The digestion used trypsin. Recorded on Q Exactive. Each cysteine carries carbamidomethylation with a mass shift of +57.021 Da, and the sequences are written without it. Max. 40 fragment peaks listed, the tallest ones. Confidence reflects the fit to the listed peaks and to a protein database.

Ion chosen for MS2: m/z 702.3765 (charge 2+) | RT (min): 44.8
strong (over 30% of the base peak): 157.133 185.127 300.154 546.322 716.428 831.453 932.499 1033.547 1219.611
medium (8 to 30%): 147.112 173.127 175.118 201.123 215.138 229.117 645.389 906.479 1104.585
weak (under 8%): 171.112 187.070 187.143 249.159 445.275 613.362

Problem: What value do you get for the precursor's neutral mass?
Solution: 1402.738 Da, from (m/z − 1.00728) × 2.

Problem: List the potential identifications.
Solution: ALDATTN[Deamidated]AVTNALK (0.99)

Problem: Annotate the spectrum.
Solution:
| m/z | ion |
|---|---|
| 147.112 | y1 |
| 445.275 | y4 |
| 546.322 | y5 |
| 645.389 | y6 |
| 716.428 | y7 |
| 831.453 | y8 |
| 932.499 | y9 |
| 1033.547 | y10 |
| 1104.585 | y11 |
| 1219.611 | y12 |
| 185.127 | b2 |
| 300.154 | b3 |
| 157.133 | a2 |
| 171.112 | internal AV |
| 173.127 | internal VT-CO |
| 187.070 | internal DA |
| 201.123 | internal VT |
| 229.117 | internal LD |

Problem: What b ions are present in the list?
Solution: b2 and b3.